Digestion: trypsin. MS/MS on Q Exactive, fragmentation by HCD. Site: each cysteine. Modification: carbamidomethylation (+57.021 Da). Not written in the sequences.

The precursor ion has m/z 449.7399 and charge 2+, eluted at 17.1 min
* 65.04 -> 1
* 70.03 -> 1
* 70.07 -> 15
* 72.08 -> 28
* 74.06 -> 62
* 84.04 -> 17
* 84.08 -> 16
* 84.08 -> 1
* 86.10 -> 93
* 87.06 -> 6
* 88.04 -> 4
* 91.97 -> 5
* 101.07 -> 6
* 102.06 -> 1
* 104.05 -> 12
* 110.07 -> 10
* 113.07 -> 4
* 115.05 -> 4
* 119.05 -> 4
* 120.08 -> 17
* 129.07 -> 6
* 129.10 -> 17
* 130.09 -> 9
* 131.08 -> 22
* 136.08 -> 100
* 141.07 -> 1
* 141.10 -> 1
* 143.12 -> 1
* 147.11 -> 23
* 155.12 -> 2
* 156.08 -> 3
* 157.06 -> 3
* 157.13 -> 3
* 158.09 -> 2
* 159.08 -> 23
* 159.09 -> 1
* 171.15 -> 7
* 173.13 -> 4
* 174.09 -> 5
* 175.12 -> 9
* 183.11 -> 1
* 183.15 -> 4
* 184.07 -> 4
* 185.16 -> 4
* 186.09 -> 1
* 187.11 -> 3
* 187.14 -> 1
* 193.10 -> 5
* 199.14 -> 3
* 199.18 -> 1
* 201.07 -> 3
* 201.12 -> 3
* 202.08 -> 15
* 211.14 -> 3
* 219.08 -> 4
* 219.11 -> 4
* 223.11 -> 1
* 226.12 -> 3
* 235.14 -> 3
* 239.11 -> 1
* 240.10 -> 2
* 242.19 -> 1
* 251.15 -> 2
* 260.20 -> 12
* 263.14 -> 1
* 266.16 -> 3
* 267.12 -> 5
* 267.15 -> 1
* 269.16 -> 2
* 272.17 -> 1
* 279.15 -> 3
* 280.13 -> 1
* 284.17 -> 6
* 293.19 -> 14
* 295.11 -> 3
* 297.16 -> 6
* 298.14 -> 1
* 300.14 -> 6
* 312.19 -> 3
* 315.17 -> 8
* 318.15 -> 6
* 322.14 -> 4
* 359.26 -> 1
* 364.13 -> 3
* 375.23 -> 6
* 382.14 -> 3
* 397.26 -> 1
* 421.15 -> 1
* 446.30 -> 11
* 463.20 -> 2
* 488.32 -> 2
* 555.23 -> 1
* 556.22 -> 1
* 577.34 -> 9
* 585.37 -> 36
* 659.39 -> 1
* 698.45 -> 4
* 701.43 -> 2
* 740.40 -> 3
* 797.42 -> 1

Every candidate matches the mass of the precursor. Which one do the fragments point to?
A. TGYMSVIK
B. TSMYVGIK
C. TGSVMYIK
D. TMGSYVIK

A, that is, TGYMSVIK. A count of matched b and y ions gives 9 for A, 3 for B, 5 for C and 4 for D.

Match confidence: almost certain
Ions assigned:
* 147.11 = y1 +K
* 260.20 = y2 +I
* 359.26 = y3 +V
* 446.30 = y4 +S
* 577.34 = y5 +M
* 740.40 = y6 +Y
* 797.42 = y7 +G
* 159.08 = b2 +TG
* 322.14 = b3 +Y
* 129.10 = y1-H2O
* 130.09 = y1-NH3
* 242.19 = y2-H2O
* 141.07 = b2-H2O
* 74.06 = a1
* 131.08 = a2
* 187.11 = SV internal
* 201.07 = MS-H2O internal
* 219.08 = MS internal
* 267.12 = YM-CO internal
* 295.11 = YM internal
* 300.14 = MSV-H2O internal
* 318.15 = MSV internal
* 364.13 = YMS-H2O internal
* 382.14 = YMS internal
* 72.08 = immonium V
* 84.08 = immonium K-NH3
* 86.10 = immonium L/I
* 104.05 = immonium M
* 136.08 = immonium Y